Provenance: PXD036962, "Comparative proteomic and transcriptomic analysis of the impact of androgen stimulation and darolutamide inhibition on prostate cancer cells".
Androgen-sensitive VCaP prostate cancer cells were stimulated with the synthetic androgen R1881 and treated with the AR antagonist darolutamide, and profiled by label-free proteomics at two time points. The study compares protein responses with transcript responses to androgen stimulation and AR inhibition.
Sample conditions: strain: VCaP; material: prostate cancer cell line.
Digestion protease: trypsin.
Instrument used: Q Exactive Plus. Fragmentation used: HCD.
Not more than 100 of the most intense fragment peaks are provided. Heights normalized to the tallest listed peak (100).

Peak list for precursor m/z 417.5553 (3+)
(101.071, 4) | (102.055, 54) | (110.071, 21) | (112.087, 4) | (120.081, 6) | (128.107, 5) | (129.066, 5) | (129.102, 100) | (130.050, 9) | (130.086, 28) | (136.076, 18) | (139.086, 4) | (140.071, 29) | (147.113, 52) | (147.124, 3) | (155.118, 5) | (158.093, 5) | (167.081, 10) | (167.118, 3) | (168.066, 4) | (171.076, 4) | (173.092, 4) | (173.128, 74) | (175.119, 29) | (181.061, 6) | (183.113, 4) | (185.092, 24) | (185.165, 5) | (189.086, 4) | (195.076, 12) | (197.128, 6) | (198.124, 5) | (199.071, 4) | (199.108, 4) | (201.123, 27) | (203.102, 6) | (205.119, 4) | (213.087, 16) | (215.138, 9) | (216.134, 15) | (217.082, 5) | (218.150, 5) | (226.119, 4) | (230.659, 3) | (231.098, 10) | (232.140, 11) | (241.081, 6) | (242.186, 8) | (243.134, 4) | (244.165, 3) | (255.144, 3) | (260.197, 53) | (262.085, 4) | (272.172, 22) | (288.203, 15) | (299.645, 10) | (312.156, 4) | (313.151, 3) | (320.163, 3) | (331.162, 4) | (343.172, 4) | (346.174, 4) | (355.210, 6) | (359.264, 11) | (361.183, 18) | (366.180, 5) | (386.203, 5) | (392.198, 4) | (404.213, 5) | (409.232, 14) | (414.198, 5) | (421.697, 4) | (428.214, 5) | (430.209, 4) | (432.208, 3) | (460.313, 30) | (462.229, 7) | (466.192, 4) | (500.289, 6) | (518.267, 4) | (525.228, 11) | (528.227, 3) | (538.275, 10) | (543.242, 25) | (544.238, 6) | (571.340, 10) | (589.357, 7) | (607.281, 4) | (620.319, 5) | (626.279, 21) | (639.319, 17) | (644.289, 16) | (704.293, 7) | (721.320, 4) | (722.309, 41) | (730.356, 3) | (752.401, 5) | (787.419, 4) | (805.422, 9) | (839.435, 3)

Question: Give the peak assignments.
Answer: y1-H2O = 129.10, a1 = 102.06, y2 = 260.20, y1 = 147.11, y4 = 460.31, y1-NH3 = 130.09, b5-H2O = 543.24, b2-H2O = 213.09, b6-H2O = 644.29, y3 = 359.26, b2 = 231.10, y5-H2O = 571.34, y7 = 805.42, y2-H2O = 242.19, y5 = 589.36, a2 = 203.10, b4-H2O = 428.21, SKD internal = 331.16, y7-H2O = 787.42, SKD-H2O internal = 313.15, TSKD internal = 432.21, y4++ = 230.66

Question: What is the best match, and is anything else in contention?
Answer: ETSKDTETVLK (99%)

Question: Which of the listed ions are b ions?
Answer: b2.